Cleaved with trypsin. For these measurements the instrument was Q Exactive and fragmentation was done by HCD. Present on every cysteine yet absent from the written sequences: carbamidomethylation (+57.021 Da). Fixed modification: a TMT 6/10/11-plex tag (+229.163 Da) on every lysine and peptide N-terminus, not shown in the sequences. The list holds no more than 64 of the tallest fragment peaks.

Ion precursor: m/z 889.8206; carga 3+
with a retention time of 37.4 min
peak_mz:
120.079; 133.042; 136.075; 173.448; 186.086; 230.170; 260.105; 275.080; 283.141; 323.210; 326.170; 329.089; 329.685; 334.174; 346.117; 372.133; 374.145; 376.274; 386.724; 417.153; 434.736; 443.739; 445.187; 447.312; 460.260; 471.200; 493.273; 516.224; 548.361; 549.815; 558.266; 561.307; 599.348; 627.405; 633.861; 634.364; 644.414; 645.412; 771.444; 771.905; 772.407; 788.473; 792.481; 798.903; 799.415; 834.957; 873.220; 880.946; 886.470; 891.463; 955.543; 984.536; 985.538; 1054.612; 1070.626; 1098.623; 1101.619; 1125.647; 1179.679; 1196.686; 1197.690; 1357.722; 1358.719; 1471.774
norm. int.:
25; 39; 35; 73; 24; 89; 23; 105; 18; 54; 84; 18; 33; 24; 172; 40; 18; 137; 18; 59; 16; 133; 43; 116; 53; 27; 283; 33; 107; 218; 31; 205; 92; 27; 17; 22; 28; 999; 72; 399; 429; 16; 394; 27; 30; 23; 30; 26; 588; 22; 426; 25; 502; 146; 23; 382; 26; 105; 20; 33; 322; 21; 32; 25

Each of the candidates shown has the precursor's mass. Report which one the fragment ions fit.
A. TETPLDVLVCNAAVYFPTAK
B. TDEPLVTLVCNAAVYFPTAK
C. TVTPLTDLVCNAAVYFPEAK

Select A (TETPLDVLVCNAAVYFPTAK). Matched b and y ions by option: 19 for A, 15 for B and 4 for C.

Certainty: near certain
Identified fragments: 376.274 [y1], 447.312 [y2], 548.361 [y3], 645.412 [y4], 323.210 [y4 2+], 792.481 [y5], 955.543 [y6], 1054.612 [y7], 1125.647 [y8], 1196.686 [y9], 460.260 [b2], 561.307 [b3], 771.444 [b5], 886.470 [b6], 985.538 [b7], 1098.623 [b8], 1197.690 [b9], 1357.722 [b10], 1471.774 [b11], 627.405 [y4-H2O], 1179.679 [b9-H2O], 1070.626 [a8], 186.086 [int(NA)], 260.105 [int(VC)], 275.080 [int(CN)], 326.170 [int(PLD)], 334.174 [int(AVY)], 346.117 [int(CNA)], 417.153 [int(CNAA)], 445.187 [int(VCNA)], 120.079 [immonium F], 133.042 [immonium C(cam)], 136.075 [immonium Y], 230.170 [whole tag], 1358.719 [b10 13C]